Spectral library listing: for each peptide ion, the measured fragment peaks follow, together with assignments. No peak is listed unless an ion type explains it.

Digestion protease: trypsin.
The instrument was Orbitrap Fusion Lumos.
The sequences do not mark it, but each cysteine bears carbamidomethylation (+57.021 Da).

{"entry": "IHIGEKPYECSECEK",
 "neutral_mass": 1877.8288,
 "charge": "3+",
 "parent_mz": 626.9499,
 "mz": [102.054, 110.071, 129.102, 130.086, 133.043, 147.112, 171.112, 223.155, 251.150, 258.143, 290.080, 297.156, 300.156, 308.172, 315.167, 364.235, 436.187, 652.264, 758.306, 812.292, 883.384, 941.328, 1104.406, 1183.431, 1201.448, 1329.558, 1628.688, 1765.746],
 "intensity": [30, 251, 579, 42, 28, 87, 29, 329, 772, 60, 45, 41, 46, 41, 40, 141, 92, 104, 270, 127, 31, 181, 92, 46, 999, 111, 556, 745],
 "ann": ["immonium E", "immonium H", "y1-H2O", "y1-NH3", "immonium C(cam)", "y1", "internal IG", "a2", "b2", "y2-H2O", "internal EC", "internal GEK-H2O", "internal IGE", "internal HIG", "internal GEK", "b3", "y3", "y5", "y12^2", "y6", "y14^2", "y7", "y8", "y9-H2O", "y9", "y10", "y13", "y14"]}
Posterior probability: 99%